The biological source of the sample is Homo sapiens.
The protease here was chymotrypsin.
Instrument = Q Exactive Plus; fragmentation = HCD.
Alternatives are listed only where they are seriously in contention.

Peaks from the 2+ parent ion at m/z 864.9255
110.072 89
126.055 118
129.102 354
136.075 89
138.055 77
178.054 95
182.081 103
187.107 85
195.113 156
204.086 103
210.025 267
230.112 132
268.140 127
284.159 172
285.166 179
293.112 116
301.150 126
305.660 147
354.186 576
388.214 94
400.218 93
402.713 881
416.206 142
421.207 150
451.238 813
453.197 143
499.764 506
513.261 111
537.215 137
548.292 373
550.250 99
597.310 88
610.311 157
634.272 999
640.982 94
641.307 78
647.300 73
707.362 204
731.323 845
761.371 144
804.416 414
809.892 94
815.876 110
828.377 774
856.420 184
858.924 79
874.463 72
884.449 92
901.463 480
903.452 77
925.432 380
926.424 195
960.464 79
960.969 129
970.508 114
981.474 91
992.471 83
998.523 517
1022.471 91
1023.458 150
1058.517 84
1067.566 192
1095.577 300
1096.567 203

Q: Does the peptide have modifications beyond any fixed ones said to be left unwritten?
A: The answer is no.

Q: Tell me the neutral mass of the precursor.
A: The value is 1727.836 Da, the product of (m/z − 1.00728) and 2.

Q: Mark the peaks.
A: 182.081 -> y1+ | 537.215 -> y4+ | 634.272 -> y5+ | 731.323 -> y6+ | 828.377 -> y7+ | 925.432 -> y8+ | 1022.471 -> y9+ | 285.166 -> b2+ | 416.206 -> b3+ | 513.261 -> b4+ | 610.311 -> b5+ | 707.362 -> b6+ | 804.416 -> b7+ | 402.713 -> b7++ | 901.463 -> b8+ | 451.238 -> b8++ | 998.523 -> b9+ | 499.764 -> b9++ | 1095.577 -> b10+ | 548.292 -> b10++ | 293.112 -> y2-H2O+ | 268.140 -> b2-NH3+ | 884.449 -> b8-NH3+ | 388.214 -> a3+ | 856.420 -> prec-NH3++ | 195.113 -> internal-PP | 421.207 -> internal-PPPE | 453.197 -> internal-PPEE | 550.250 -> internal-PPPEE | 647.300 -> internal-PPPPEE | 136.075 -> imm Y

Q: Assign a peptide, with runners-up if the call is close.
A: QRMPPPPPPPPPEEY
Confidence: 99%

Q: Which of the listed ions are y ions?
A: y1, y4, y5, y6, y7, y8 and y9.